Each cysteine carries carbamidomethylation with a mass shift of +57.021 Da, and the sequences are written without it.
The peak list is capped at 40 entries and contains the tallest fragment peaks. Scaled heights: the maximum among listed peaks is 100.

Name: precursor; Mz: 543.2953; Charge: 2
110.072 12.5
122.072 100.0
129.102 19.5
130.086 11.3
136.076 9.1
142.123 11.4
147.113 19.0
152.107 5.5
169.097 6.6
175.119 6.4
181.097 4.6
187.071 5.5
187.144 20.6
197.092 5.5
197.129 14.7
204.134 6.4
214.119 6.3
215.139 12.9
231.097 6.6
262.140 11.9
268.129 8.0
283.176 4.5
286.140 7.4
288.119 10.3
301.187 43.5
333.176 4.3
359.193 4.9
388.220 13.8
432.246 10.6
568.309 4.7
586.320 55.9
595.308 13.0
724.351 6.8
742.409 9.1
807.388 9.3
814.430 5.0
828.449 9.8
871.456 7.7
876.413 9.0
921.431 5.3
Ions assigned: 147.11 (y1 +K), 204.13 (y2 +G), 301.19 (y3 +P), 388.22 (y4 +S), 586.32 (y6 +PT), 742.41 (y8 +GV), 871.46 (y9 +E), 215.14 (b2 +LT), 129.10 (y1-18), 130.09 (y1-17), 283.18 (y3-18), 568.31 (y6-18), 197.13 (b2-18), 187.14 (a2), 187.07 (internal EG), 231.10 (internal TE), 268.13 (internal EGV-18), 286.14 (internal EGV), 288.12 (internal TEG)
Call: LTEGVPTSPGK
Probability correct: 0.99
Theoretical neutral mass: 1084.5764 Da; Precursor error: -0.4 ppm; Explained intensity: 52%; Cleavages seen: 7 of 10; Precursor neutral mass: 1084.576 Da

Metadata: The study covers Spodoptera frugiperda and Trichoplusia ni. Experimental condition: strain: Sf21; material: cells; extract: tryptic peptides, high pH reversed-phase prefractionated; method: MaxQuant Andromeda peak list, HCD FTMS. Digested with trypsin. Processing: isotope clusters collapsed and converted to charge 1; other peaks left as measured.